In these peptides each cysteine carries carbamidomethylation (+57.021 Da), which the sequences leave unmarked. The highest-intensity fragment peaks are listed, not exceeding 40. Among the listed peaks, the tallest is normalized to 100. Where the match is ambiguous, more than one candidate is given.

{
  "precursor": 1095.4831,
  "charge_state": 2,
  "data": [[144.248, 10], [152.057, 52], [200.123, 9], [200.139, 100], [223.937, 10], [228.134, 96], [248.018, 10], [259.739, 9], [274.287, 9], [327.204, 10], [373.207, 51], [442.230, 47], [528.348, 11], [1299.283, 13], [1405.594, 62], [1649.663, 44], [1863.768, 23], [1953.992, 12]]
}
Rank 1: NIVDVDEGGN(+0.98)SESELEEPEK
Confidence: leaning
Explained peaks: 200.139 = a2; 228.134 = b2; 327.204 = b3; 373.207 = y3; 442.230 = b4; 1405.594 = y13; 1649.663 = y15; 1863.768 = y17

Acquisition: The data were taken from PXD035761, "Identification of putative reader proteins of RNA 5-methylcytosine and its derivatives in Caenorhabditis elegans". Sample organism: Caenorhabditis elegans. The sample: material: whole worm lysate, RNA bait pulldown; time: gravid adult; medium: NGM plates with E. coli HB101. enzyme=trypsin. Spectra from Q Exactive. Note that fragments of known charge are reported as if singly charged.